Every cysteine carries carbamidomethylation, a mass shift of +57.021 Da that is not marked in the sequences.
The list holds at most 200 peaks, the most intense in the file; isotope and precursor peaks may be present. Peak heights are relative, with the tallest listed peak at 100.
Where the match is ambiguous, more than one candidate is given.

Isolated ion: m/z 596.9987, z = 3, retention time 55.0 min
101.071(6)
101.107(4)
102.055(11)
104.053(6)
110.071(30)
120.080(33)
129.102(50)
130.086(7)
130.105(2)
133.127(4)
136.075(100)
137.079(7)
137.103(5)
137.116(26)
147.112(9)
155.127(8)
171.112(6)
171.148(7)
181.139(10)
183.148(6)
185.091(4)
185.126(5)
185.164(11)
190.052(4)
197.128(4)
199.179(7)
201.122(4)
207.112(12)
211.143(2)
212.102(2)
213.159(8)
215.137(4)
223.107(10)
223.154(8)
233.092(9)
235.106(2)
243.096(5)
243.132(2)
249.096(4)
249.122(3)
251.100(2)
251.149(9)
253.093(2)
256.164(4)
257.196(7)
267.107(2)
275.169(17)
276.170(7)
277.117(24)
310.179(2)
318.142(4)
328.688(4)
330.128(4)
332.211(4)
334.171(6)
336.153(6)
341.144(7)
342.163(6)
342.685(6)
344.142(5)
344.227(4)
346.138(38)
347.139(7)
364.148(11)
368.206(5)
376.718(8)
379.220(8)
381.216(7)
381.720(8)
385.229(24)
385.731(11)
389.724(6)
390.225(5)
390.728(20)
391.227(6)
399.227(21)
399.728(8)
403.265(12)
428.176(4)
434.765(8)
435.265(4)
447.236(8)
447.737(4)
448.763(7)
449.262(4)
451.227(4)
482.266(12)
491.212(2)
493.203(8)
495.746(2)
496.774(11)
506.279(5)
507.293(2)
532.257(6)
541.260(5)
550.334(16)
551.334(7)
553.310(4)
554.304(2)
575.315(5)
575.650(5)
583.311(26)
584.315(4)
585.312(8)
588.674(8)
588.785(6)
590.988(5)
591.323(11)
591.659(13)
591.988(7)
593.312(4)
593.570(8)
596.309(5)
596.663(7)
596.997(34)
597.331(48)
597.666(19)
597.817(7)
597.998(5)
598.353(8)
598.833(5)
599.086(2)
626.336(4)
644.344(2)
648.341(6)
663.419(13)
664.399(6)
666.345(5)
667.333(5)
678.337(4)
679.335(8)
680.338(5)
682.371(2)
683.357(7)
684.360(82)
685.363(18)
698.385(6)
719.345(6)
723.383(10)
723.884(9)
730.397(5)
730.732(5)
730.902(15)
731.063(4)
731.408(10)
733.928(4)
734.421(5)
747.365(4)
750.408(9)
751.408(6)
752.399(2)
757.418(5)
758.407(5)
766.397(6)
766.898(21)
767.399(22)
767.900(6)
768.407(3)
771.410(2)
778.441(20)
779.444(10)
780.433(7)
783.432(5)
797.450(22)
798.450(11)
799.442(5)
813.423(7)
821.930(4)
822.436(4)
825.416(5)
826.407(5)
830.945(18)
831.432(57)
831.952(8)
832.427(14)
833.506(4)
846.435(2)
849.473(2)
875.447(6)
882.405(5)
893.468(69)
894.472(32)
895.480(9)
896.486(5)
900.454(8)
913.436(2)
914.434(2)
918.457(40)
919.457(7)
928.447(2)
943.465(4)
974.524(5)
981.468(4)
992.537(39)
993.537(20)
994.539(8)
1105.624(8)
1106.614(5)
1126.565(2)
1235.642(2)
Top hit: KKSPNELVDDLFKGAK - 99%
Calculated mass: 1787.9781 Da; Intensity explained: 49%; Bonds covered: 12 of 15; Protein: NSFL1 cofactor p47 (NSFL1C, Q9UNZ2); Protein positions: 112-127; Residues whose order the peaks leave open: P4-E6, G14-A15
Peak labels: 147.112 y1 | 275.169 y3 | 403.265 y4 | 550.334 y5 | 663.419 y6 | 332.211 y6²⁺ | 778.441 y7 | 389.724 y7²⁺ | 893.468 y8 | 447.236 y8²⁺ | 992.537 y9 | 496.774 y9²⁺ | 1105.624 y10 | 553.310 y10²⁺ | 723.383 y13²⁺ | 766.898 y14²⁺ | 830.945 y15²⁺ | 257.196 b2 | 129.102 b2²⁺ | 344.227 b3 | 684.360 b6 | 342.685 b6²⁺ | 797.450 b7 | 399.227 b7²⁺ | 448.763 b8²⁺ | 506.279 b9²⁺ | 1126.565 b10 | 821.930 b15²⁺ | 130.086 y1-NH3 | 201.122 y2-NH3 | 381.216 y7-NH3²⁺ | 974.524 y9-H2O | 666.345 b6-H2O | 667.333 b6-NH3 | 334.171 b6-NH3²⁺ | 813.423 b15-NH3²⁺ | 101.107 a1 | 590.988 precursor-H2O³⁺ | 591.323 precursor-NH3³⁺ | 596.997 precursor³⁺ | 185.091 internal SP | 185.164 internal LV-CO | 212.102 internal PN | 213.159 internal LV | 215.137 internal EL-CO | 243.132 internal EL | 276.170 internal FK | 330.128 internal VDD | 341.144 internal PNE | 344.142 internal DDL | 428.176 internal SPNE | 491.212 internal DDLF | 102.055 imm E | 120.080 imm F | 390.225 y7²⁺+i | 399.728 b7²⁺+i | 447.737 y8²⁺+i | 449.262 b8²⁺+i | 551.334 y5+i | 591.659 precursor-NH3³⁺+i | 591.988 precursor-NH3³⁺+2i | 597.331 precursor³⁺+i | 597.666 precursor³⁺+2i | 597.998 precursor³⁺+3i | 685.363 b6+i | 723.884 y13²⁺+i | 767.399 y14²⁺+i | 767.900 y14²⁺+2i | 768.407 y14²⁺+3i | 779.444 y7+i | 798.450 b7+i | 822.436 b15²⁺+i | 894.472 y8+i | 895.480 y8+2i | 896.486 y8+3i | 993.537 y9+i | 994.539 y9+2i

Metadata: The sample was sourced from Homo sapiens. Recorded for this sample: extract: whole proteome; method: triplex SILAC (light/medium/heavy), basic reversed-phase fractionation, Q Exactive; silac mix: light lenalidomide 1 uM, medium lenalidomide 10 uM, heavy DMSO; fraction: 18. The digestion used trypsin. The experiment used HCD for fragmentation.